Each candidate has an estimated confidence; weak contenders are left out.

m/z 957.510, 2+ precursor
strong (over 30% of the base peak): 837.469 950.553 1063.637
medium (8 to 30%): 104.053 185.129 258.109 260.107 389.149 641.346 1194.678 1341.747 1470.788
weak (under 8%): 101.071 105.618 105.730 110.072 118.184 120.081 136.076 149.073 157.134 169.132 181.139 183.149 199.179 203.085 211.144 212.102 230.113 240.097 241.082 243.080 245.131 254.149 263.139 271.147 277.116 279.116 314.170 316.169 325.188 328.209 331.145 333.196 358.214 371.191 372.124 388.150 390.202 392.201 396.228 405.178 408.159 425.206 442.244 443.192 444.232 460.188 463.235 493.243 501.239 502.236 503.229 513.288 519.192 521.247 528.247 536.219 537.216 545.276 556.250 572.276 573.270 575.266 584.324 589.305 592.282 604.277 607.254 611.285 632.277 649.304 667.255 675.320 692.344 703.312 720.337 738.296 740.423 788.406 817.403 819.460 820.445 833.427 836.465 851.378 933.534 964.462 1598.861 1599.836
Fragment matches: immonium Q = 101.071, immonium M = 104.053, immonium F = 120.081, a2 = 157.134, y1 = 181.139, int. LP-CO = 183.149, b2 = 185.129, int. AM = 203.085, int. LP = 211.144, int. QE-CO = 230.113, int. QE-H2O = 240.097, int. MI = 245.131, int. PVG = 254.149, int. QE = 258.109, int. MQ = 260.107, int. EF = 277.116, int. FM = 279.116, b3 = 316.169, int. PVGA = 325.188, y2 = 328.209, int. AMQ = 331.145, int. MIL = 358.214, int. MQE = 389.149, int. FMI = 392.201, int. PVGAA = 396.228, int. QEF = 405.178, int. EFM = 408.159, b4 = 444.232, int. AMQE = 460.188, y4 = 513.288, int. EFMI = 521.247, int. MQEF = 536.219, a5 = 545.276, b5-NH3 = 556.250, b5 = 573.270, y5 = 584.324, y6 = 641.346, a6 = 692.344, b6-NH3 = 703.312, b6 = 720.337, y7 = 740.423, y8-NH3 = 820.445, y8 = 837.469, b7 = 851.378, y9-NH3 = 933.534, y9 = 950.553, b8 = 964.462, y10 = 1063.637, y11 = 1194.678, y12 = 1341.747, y13 = 1470.788, y14 = 1598.861
Sequence: LAMQEFMILPVGAANFR[Label:13C(6)]
ID confidence: high
Elemental formula: C81[13C]6H138N22O22S2
Matched intensity: 81%
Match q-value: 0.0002
Organism: Homo sapiens

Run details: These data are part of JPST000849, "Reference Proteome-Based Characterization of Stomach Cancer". The biological material was derived from Homo sapiens. Recorded for this sample: strain: MKN-45; material: cells; health: stomach cancer; fraction: fraction 7. The protein sample was treated with trypsin for digestion. Acquired on Q Exactive with HCD.